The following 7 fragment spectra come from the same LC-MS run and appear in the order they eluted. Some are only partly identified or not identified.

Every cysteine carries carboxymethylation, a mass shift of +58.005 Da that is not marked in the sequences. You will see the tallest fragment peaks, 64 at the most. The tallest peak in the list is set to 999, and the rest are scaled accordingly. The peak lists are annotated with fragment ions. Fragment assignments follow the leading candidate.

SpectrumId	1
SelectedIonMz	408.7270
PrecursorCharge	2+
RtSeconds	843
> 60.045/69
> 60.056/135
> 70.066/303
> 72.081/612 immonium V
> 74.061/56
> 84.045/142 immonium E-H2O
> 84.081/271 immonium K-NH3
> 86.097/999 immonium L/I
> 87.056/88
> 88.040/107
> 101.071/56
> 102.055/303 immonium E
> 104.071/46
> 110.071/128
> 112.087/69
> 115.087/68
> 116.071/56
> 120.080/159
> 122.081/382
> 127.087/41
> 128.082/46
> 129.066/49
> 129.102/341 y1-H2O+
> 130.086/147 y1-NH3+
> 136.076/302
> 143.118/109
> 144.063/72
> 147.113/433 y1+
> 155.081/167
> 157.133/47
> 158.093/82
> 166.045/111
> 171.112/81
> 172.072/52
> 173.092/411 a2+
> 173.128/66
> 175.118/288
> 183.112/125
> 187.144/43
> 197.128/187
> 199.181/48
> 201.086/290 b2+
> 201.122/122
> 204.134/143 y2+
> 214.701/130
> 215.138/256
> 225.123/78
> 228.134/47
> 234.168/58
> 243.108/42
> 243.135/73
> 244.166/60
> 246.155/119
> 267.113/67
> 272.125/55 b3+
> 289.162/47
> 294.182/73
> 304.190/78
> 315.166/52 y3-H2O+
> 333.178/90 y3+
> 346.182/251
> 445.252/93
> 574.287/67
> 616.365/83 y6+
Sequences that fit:
* AEAVLEGK [toss-up]

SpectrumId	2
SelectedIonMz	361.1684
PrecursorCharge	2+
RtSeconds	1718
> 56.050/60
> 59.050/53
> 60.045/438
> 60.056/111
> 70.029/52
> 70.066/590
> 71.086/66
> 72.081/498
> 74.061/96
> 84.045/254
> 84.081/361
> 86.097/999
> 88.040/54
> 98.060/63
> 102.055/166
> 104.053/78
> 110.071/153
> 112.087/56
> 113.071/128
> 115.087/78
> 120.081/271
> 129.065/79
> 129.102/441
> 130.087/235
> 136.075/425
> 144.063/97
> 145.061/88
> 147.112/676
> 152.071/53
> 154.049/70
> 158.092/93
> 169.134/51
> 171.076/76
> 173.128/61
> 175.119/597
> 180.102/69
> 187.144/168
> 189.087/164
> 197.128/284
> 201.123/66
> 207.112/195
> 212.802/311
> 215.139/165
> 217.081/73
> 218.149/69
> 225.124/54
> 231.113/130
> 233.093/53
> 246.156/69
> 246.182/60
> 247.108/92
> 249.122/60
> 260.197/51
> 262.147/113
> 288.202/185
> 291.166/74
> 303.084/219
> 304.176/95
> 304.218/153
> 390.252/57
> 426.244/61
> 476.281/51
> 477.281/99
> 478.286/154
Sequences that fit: unidentified

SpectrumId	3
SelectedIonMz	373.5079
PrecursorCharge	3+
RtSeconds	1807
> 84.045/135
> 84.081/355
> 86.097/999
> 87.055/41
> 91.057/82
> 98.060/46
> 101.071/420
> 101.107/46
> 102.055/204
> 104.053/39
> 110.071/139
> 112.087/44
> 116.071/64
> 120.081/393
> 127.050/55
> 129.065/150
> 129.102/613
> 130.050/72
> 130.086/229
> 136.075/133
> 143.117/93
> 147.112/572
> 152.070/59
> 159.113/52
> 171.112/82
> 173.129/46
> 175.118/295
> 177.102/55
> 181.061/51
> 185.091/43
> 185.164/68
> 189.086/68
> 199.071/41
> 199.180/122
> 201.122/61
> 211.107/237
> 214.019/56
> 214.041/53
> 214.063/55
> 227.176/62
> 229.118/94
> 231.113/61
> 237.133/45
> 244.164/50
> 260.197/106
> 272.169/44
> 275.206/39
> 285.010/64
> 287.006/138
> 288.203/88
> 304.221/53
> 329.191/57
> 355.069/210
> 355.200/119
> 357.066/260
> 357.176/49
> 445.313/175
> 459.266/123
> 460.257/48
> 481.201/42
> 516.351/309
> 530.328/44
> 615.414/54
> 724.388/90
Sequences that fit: no reliable match

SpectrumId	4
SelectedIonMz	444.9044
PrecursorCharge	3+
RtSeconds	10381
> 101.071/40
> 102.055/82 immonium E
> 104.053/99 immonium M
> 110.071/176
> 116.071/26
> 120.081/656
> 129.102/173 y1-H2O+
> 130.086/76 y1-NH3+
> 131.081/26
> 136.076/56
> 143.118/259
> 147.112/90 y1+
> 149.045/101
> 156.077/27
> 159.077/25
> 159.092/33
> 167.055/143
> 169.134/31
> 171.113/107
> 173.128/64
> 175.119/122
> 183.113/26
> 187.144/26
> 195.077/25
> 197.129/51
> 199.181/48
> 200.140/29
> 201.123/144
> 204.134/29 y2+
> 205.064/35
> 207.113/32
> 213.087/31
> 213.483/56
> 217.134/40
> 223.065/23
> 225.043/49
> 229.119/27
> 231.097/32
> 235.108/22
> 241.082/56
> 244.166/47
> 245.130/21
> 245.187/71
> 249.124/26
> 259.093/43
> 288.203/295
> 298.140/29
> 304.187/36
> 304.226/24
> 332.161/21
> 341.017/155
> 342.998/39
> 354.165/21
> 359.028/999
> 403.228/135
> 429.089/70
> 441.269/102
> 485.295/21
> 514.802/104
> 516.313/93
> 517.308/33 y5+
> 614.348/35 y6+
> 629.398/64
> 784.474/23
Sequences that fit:
* KMNLMTPEALGK [toss-up]

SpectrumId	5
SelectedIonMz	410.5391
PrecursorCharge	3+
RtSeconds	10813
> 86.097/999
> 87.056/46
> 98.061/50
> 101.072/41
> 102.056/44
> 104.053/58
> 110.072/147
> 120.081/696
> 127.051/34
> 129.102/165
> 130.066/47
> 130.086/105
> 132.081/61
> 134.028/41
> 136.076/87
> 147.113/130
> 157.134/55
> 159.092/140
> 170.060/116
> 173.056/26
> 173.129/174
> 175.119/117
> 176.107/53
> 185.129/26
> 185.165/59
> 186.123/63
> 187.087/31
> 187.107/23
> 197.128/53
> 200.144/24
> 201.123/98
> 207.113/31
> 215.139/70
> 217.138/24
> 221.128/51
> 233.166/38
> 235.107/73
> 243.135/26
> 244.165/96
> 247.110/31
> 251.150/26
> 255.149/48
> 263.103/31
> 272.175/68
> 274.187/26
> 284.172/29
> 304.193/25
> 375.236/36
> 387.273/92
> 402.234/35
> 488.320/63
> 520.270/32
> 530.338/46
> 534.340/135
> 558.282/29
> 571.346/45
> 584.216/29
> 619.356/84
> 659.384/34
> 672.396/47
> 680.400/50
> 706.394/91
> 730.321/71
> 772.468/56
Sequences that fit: none found

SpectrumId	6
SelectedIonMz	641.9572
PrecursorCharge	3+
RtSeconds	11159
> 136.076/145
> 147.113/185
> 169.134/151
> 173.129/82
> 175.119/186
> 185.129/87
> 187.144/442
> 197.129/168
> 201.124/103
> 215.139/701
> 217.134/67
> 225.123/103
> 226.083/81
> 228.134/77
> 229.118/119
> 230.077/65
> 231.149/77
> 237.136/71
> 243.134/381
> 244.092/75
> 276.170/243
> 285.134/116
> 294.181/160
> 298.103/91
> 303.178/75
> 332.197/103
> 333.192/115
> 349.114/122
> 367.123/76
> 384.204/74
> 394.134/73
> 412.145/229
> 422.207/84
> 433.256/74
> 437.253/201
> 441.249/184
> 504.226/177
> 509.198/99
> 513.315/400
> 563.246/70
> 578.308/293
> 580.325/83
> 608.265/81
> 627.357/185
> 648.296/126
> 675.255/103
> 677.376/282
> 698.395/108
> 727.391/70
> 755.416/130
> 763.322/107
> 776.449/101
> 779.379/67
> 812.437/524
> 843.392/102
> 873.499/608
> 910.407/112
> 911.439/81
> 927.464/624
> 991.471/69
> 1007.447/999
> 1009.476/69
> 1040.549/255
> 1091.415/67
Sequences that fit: unassigned
A peptide near this m/z would explain some peaks: ELLDGGANPLQR, charge 2, m/z 641.84; its peaks: y1+ 175.119, b2+ 243.134, y2+ 303.178, y4+ 513.315, y5+ 627.357, y6+ 698.395, y7+ 755.416, y8+ 812.437, y9+ 927.464, y10+ 1040.549

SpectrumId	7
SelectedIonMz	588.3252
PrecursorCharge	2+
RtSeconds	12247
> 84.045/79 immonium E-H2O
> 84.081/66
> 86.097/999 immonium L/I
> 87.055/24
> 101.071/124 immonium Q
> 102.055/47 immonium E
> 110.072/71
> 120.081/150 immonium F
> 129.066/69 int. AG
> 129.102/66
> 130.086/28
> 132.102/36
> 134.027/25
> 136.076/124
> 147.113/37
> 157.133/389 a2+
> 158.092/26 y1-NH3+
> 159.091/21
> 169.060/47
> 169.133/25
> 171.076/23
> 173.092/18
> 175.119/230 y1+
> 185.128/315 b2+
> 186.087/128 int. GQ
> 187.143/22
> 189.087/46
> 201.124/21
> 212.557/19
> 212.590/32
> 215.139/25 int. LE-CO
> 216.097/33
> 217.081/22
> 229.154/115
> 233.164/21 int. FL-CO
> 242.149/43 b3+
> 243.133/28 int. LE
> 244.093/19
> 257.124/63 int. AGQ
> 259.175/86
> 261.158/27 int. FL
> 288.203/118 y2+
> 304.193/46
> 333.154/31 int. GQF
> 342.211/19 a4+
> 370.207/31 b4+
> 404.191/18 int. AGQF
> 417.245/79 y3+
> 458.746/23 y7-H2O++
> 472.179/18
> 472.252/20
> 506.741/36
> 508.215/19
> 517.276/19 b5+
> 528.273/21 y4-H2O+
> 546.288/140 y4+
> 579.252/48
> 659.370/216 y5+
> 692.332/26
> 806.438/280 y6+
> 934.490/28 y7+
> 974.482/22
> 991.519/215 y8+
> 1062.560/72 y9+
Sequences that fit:
* LAGQFLEELR [near certain]
Calculated monoisotopic mass: 1174.6346 Da
Error: +1.0 ppm
Explained intensity: 76%

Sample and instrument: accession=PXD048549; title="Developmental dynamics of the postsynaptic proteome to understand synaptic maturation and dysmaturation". The study covers Callithrix jacchus and Mus musculus. Postsynaptic density purified by differential and sucrose gradient centrifugation; reduction, carboxymethylation, desalting, trypsin digestion; nano-LC C18 250 min gradient on Q Exactive HF-X, positive mode, top-10 data-dependent acquisition, label-free quantification. The sample: health: normal; time: adult; extract: postsynaptic density fraction. Proteins were subjected to digestion with trypsin. Note that the data were acquired on Q Exactive HF-X with HCD fragmentation.